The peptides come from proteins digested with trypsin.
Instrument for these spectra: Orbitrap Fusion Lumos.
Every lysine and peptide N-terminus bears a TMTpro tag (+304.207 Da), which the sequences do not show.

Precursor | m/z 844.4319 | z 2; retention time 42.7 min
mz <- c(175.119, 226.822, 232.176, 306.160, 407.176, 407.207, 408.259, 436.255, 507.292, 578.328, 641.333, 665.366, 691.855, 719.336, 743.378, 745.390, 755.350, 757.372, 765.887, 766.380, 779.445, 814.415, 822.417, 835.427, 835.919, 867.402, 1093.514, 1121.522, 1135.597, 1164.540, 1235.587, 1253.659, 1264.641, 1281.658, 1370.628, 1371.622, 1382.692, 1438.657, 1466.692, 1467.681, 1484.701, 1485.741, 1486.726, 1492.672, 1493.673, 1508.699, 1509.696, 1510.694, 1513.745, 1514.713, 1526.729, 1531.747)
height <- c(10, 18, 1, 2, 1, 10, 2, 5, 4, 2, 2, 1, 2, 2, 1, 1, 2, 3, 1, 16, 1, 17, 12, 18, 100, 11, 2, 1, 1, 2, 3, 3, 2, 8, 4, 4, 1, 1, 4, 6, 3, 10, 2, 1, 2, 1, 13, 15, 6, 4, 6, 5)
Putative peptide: MAASRPYAETMR (confidence 99%)
Molecular formula: C65[13C]7H119N19[15N]2O21S2; Precursor mass error: -0.8 ppm; Matched intensity: 58%; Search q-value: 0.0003; Order taken from the database: P6-E9
Fragment assignments:
y1+	175.119
y2+	306.160
y3+	407.207
a1+	408.259
b1+	436.255
b2+	507.292
b3+	578.328
b9++	641.333
b4+	665.366
b10++	691.855
b11++	757.372
prec-H2O++	835.427
prec-NH3++	835.919
y7+	867.402
y9-NH3+	1093.514
b8-NH3+	1135.597
y10-NH3+	1164.540
y11-NH3+	1235.587
a9+	1253.659
b9-NH3+	1264.641
b9+	1281.658
a11+	1485.741
b11+	1513.745